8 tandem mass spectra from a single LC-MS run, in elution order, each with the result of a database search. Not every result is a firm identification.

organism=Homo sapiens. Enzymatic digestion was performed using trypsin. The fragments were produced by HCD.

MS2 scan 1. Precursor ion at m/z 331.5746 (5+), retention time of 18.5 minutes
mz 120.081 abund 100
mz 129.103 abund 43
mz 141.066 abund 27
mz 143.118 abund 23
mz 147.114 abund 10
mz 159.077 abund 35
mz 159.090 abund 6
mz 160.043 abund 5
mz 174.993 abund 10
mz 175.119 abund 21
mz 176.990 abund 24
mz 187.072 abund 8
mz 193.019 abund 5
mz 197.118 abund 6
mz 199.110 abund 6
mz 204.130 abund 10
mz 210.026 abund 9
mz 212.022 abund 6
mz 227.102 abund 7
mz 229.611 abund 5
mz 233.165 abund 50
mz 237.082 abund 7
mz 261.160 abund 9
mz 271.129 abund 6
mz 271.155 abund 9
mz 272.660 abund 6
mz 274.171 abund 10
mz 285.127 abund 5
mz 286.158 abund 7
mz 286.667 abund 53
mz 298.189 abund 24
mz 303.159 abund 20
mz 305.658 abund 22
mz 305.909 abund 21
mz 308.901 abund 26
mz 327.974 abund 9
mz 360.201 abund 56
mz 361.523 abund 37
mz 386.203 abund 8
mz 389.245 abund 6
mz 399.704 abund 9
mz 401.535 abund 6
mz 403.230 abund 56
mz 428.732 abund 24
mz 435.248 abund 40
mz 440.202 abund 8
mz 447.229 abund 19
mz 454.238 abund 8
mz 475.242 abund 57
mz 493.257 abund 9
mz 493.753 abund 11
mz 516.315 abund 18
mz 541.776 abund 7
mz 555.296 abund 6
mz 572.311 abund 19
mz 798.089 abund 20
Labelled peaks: 175.119 is y1 +R, 286.667 is y5²⁺, 360.201 is y6²⁺ +F, 428.732 is y7²⁺ +H, 286.158 is y7³⁺, 493.257 is y8²⁺ +E, 361.523 is y9³⁺ +P, 298.189 is b2 +[Formyl]-IR, 435.248 is b3 +H, 572.311 is b4 +H, 399.704 is b6²⁺ +PE, 541.776 is b8²⁺ +HF, 555.296 is y5-NH3, 327.974 is prec-H2O⁵⁺, 120.081 is immonium F
Interpretation: [Formyl]-IRHHPEHFSGRPR
Confidence: probable
Also possible: none close
Matched intensity: 39%
Backbone bonds with an ion: 8 of 12
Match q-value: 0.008
Taxon: Homo sapiens
Order not fixed by the main ion series: I1-R2, S9-P12

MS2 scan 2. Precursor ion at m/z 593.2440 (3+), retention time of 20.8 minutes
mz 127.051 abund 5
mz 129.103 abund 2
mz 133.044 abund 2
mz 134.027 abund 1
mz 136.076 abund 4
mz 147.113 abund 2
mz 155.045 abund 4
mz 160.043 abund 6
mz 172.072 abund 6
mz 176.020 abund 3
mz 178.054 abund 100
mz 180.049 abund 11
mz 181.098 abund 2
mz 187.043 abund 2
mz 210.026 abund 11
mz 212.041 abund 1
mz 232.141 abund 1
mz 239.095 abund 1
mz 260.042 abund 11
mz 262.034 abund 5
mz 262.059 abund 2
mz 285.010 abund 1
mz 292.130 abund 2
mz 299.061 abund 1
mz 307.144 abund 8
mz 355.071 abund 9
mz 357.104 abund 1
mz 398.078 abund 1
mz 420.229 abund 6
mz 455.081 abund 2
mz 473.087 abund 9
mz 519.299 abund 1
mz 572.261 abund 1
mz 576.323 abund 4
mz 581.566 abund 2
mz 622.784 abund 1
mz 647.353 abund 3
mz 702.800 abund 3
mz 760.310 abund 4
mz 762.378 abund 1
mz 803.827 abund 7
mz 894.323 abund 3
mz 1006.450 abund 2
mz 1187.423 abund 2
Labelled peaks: 147.113 is y1 +K, 307.144 is y2 +C[Carbamidomethyl], 420.229 is y3 +I, 519.299 is y4 +V, 576.323 is y5 +G, 647.353 is y6 +A, 762.378 is y7 +D, 1006.450 is y9 +DE, 572.261 is y10²⁺ +H, 622.784 is y11²⁺ +T, 702.800 is y12²⁺ +C[Carbamidomethyl], 760.310 is y13²⁺ +D, 803.827 is y14²⁺ +S, 172.072 is b2 +GN, 129.103 is y1-H2O, 155.045 is b2-NH3, 357.104 is b4-NH3, 133.044 is immonium C(cam)
Interpretation: GNSDC[Carbamidomethyl]THDEDAGVIC[Carbamidomethyl]K
Confidence: confident
Also possible: none close
Matched intensity: 22%
Backbone bonds with an ion: 13 of 15
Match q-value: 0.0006
Taxon: Homo sapiens
Order not fixed by the main ion series: G1-N2, D8-E9

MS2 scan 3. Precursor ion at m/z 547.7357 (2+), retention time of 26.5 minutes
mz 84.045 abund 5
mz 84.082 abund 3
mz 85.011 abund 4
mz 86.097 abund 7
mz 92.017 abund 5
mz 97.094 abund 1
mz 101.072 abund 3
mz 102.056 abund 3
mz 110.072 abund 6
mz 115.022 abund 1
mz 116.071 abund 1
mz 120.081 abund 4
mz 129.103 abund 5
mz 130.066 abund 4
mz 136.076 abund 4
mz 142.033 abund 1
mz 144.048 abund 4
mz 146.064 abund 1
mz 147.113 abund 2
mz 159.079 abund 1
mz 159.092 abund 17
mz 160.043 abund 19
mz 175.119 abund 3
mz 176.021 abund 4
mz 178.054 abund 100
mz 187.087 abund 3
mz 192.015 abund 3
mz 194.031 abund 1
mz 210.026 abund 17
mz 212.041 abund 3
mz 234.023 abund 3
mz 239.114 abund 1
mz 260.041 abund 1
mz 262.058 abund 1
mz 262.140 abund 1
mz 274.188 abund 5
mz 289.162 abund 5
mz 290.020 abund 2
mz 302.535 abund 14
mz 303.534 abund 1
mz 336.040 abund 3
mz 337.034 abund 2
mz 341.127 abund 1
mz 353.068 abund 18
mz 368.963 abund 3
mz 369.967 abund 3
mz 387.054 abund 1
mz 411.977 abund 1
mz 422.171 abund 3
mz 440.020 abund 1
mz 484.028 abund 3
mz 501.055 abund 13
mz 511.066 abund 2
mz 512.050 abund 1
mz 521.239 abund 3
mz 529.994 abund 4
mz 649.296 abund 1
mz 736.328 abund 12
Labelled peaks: 147.113 is y1 +K, 262.140 is y2 +D, 422.171 is y3 +C[Carbamidomethyl], 521.239 is y4 +V, 649.296 is y5 +Q, 736.328 is y6 +S, 129.103 is y1-H2O, 341.127 is b3-H2O, 84.045 is immonium Q-NH3, 84.082 is immonium K-NH3, 101.072 is immonium Q, 159.092 is immonium W
Interpretation: DGWSQVC[Carbamidomethyl]DK
Confidence: probable
Also possible: none close
Matched intensity: 16%
Backbone bonds with an ion: 6 of 8
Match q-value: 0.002
Taxon: Homo sapiens
Order not fixed by the main ion series: D1-W3

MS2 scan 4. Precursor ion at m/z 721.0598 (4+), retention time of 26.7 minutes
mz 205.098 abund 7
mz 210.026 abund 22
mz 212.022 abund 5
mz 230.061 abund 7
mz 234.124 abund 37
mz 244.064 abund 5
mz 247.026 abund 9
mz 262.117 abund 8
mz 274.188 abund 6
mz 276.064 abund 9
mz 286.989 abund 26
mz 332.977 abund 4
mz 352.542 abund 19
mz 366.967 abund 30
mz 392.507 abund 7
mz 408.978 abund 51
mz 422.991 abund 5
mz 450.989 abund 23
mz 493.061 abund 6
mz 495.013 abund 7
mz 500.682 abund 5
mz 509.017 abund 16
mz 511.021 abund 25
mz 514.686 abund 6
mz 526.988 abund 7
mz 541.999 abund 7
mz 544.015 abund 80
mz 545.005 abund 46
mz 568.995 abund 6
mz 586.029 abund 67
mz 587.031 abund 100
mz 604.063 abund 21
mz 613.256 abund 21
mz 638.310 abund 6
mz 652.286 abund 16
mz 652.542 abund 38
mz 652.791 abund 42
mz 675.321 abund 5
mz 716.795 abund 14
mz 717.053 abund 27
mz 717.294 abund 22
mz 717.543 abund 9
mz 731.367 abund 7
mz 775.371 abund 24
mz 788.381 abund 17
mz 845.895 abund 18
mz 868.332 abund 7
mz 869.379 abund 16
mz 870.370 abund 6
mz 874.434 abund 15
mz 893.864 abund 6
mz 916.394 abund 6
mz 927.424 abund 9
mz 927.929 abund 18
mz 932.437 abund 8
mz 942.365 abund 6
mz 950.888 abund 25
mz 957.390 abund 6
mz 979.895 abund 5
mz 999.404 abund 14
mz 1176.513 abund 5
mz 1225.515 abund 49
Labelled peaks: 775.371 is y6, 874.434 is y7 +V, 638.310 is y10²⁺ +TYH, 788.381 is y13²⁺ +DGK, 845.895 is y14²⁺ +D, 927.424 is y15²⁺ +Y, 869.379 is y21³⁺, 652.286 is y21⁴⁺, 276.064 is b2 +C[Carbamidomethyl]D, 868.332 is b7, 514.686 is b8²⁺ +C[Carbamidomethyl], 716.795 is prec-NH3⁴⁺, 652.542 is y21⁴⁺ isotope, 652.791 is y21⁴⁺ 2nd isotope, 927.929 is y15²⁺ isotope
Interpretation: C[Carbamidomethyl]DPH[Carbamidomethyl]EATC[Carbamidomethyl]YDDGKTYHVGEQWQK
Confidence: unlikely
Also possible: C[Carbamidomethyl]DPHE[Carbamidomethyl]ATC[Carbamidomethyl]YDDGKTYHVGEQWQK, unlikely
Positional isomers that this scan does not fully resolve.

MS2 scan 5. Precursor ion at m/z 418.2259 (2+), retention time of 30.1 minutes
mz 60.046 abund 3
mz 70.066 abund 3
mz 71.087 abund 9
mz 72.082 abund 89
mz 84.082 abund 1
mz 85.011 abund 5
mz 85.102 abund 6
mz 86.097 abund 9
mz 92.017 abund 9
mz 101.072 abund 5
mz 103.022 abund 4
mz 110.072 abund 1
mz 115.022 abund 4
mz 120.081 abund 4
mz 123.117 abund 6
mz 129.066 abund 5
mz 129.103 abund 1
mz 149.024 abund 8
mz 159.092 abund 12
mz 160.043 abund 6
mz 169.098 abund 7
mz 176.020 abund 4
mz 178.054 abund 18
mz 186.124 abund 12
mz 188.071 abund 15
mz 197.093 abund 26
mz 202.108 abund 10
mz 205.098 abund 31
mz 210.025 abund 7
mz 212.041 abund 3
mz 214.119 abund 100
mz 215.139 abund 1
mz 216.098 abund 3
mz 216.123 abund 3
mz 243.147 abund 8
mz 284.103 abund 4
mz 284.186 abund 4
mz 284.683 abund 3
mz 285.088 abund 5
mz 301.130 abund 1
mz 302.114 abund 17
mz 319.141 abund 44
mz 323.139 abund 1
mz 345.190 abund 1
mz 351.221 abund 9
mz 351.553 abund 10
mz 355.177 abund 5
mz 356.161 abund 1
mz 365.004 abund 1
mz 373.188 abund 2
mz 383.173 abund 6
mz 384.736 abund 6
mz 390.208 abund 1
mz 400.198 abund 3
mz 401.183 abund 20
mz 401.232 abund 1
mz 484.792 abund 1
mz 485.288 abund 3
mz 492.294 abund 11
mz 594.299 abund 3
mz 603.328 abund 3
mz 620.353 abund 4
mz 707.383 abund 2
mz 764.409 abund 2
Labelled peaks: 492.294 is y4, 620.353 is y5 +Q, 707.383 is y6 +S, 764.409 is y7 +G, 129.066 is b2 +AG, 216.098 is b3 +S, 401.183 is b5 +QG, 603.328 is y5-NH3, 345.190 is y6-H2O²⁺, 383.173 is b5-H2O, 101.072 is a2, 60.046 is immonium S, 86.097 is immonium L/I, 120.081 is immonium F
Interpretation: AGSQGLRF
Confidence: likely
Also possible: none close

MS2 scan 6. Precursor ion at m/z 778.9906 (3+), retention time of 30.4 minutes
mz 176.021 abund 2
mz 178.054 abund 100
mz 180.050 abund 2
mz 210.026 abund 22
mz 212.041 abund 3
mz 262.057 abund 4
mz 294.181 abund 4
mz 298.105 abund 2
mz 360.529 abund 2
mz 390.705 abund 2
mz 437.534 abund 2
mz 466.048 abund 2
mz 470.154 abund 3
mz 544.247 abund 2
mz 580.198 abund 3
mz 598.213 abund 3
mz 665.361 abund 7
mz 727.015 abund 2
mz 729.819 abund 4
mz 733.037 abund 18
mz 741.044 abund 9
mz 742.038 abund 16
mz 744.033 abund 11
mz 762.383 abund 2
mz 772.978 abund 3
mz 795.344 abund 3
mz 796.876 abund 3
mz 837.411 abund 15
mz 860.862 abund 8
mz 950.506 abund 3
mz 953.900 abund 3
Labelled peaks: 294.181 is y2 +FK, 665.361 is y6, 390.705 is y7²⁺ +N[Deamidated], 837.411 is y8 +G, 950.506 is y9 +L, 729.819 is y13²⁺, 795.344 is y14²⁺ +M, 860.862 is y15²⁺ +M, 762.383 is y7-H2O, 298.105 is b3-NH3, 470.154 is b5-NH3, 598.213 is b6-NH3, 772.978 is prec-H2O³⁺
Interpretation: QGEN[Deamidated]GQMMSC[Carbamidomethyl]TC[Carbamidomethyl]LGN[Deamidated]GKGEFK
Confidence: likely
Also possible: QGENGQ[Deamidated]MMSC[Carbamidomethyl]TC[Carbamidomethyl]LGN[Deamidated]GKGEFK, unlikely
Positional isomers that this scan does not fully resolve.
Taxon: Homo sapiens

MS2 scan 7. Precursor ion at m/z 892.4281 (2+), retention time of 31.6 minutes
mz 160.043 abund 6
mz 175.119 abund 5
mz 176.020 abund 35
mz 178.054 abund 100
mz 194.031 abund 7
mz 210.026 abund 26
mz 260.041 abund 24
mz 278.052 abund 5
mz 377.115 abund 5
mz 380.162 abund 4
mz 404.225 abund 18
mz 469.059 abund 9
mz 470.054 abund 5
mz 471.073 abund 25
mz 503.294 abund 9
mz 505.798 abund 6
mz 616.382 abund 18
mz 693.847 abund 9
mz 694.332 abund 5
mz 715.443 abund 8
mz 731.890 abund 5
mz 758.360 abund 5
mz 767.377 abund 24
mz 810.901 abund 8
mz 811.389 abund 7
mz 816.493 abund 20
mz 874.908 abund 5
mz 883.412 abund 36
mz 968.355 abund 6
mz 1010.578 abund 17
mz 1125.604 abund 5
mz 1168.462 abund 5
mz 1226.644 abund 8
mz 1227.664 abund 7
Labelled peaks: 175.119 is y1 +R, 404.225 is y3 +QT, 503.294 is y4 +V, 616.382 is y5 +L, 715.443 is y6 +V, 816.493 is y7 +T, 1010.578 is y8 +H[Carbamidomethyl], 505.798 is y8²⁺, 1125.604 is y9 +D, 1226.644 is y10 +T, 693.847 is y11²⁺ +C[Carbamidomethyl], 767.377 is y12²⁺ +F, 810.901 is y13²⁺ +S, 968.355 is b7, 1168.462 is b9 +TV, 758.360 is y12-H2O²⁺, 380.162 is b3-H2O, 883.412 is prec-H2O²⁺, 377.115 is int. C[Carbamidomethyl]TD
Interpretation: YSFC[Carbamidomethyl]TDH[Carbamidomethyl]TVLVQTR
Confidence: likely
Also possible: none close

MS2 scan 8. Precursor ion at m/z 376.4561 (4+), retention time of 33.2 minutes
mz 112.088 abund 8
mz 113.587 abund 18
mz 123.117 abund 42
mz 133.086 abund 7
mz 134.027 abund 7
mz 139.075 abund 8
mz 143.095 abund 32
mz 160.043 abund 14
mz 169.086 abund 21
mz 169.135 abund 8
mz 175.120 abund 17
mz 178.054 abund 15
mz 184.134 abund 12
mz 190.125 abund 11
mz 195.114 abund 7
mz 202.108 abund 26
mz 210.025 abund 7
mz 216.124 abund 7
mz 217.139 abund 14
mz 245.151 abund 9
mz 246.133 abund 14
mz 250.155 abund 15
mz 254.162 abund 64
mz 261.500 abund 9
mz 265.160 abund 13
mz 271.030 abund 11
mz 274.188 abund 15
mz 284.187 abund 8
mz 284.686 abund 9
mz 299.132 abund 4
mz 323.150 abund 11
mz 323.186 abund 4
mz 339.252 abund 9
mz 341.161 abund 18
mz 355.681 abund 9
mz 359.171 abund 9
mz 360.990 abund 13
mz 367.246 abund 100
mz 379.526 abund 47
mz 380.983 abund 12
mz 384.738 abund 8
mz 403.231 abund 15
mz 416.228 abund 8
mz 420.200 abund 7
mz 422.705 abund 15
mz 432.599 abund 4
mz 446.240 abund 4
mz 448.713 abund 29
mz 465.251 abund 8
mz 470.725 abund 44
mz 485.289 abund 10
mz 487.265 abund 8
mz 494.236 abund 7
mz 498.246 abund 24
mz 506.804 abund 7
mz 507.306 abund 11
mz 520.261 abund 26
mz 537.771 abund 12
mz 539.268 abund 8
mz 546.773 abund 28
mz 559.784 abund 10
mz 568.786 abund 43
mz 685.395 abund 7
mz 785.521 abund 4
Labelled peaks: 175.120 is y1 +R, 274.188 is y2 +V, 403.231 is y3 +E, 420.200 is y7²⁺, 470.725 is y8²⁺ +T, 520.261 is y9²⁺ +V, 568.786 is y10²⁺ +P, 254.162 is b2 +RP, 367.246 is b3 +L, 559.784 is y10-H2O²⁺, 339.252 is a3, 112.088 is immonium R-NH3
Interpretation: RPLPVTEGLVEVR + a calcium ion in place of two protons (+37.947 Da) (site open)
Confidence: probable
Also possible: none close
Taxon: Homo sapiens